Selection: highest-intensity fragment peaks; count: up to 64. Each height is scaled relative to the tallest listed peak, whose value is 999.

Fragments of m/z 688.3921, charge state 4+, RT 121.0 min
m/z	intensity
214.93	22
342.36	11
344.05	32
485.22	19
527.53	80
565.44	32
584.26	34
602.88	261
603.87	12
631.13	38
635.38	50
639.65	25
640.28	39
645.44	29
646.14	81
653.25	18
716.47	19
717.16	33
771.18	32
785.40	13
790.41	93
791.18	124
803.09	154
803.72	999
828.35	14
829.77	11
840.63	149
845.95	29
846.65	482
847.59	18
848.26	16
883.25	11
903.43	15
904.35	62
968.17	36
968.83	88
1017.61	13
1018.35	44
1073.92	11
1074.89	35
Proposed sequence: DVEPYLVELLPAVIAKVADKQNAVR [90%]
PTMs: none; Molecular formula: C125H208N32O37; Precursor mass error: +0.5 ppm; Bond coverage: 6 of 24; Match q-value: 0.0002; Source protein: Elongation factor 3 (tef3, O94489); Position in protein: 88-112; Measured neutral mass: 2749.539 Da
Peak identities: y15 2+ at 790.41, y15 3+ at 527.53, y17 3+ at 602.88, y18 2+ at 968.17, y18 3+ at 646.14, b2 at 214.93, b3 at 344.05, b6 at 717.16, b15-H2O 2+ or b22 3+ at 803.09, y23-NH3 3+ or y23-H2O 3+ at 840.63, y23 3+ or y16 2+ at 846.65

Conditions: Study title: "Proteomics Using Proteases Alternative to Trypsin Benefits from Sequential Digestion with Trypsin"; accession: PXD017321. Organism(s): Schizosaccharomyces pombe OY26. Experimental condition: strain: oy26; material: whole cell lysate; extract: in-gel digest with AspN. Peptides were produced with Asp-N as the protease. Fragmentation: CID; instrument: LTQ Orbitrap Elite. MS2 resolution: low (0.5 m/z tolerance).